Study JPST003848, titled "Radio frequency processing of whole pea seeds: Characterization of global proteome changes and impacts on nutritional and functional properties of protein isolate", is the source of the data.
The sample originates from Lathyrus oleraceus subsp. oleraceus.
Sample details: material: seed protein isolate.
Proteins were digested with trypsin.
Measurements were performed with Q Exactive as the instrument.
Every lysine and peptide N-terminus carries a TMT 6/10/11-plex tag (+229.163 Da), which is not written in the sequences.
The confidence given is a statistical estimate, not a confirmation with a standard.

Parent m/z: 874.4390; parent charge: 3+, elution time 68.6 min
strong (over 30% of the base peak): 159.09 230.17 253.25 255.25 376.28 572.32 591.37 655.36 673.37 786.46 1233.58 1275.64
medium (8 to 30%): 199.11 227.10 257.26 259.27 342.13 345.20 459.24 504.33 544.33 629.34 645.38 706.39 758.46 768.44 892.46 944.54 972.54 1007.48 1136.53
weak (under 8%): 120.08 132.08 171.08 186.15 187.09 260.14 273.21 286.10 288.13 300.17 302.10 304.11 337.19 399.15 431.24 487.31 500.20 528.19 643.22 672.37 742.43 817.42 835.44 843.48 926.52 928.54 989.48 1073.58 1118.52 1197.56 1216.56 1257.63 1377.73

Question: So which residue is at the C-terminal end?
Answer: Lysine (K).

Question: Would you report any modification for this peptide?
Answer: No modification to report.

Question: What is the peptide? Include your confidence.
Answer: DNLTLWTSDIPEDGEDSQK
ID confidence: 99%

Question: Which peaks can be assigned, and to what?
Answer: y1 376.28, y2 504.33, y3 591.37, y4 706.39, y5 835.44, y6 892.46, y7 1007.48, y8 1136.53, y9 1233.58, b1 345.20, b2 459.24, b3 572.32, b4 673.37, b5 786.46, b6 972.54, b7 1073.58, b9 1275.64, y2-NH3 487.31, y5-H2O 817.42, y7-H2O 989.48, y8-H2O 1118.52, y9-NH3 1216.56, b4-H2O 655.36, b5-H2O 768.44, b9-H2O 1257.63, a2 431.24, a3 544.33, a4 645.38, a5 758.46, a6 944.54, internal-PE-CO 199.11, internal-PE 227.10, internal-WT-CO 260.14, internal-TSD-H2O 286.10, internal-WT 288.13, internal-LW 300.17, internal-EDG 302.10, internal-TSD 304.11, internal-PED 342.13, internal-PEDG 399.15, internal-PEDGE 528.19, internal-PEDGED 643.22, Imm-W 159.09, intact tag 230.17

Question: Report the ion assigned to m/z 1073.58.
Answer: The ion at m/z 1073.58 is b7, corresponding to the first 7 residues (DNLTLWT), charge 1+.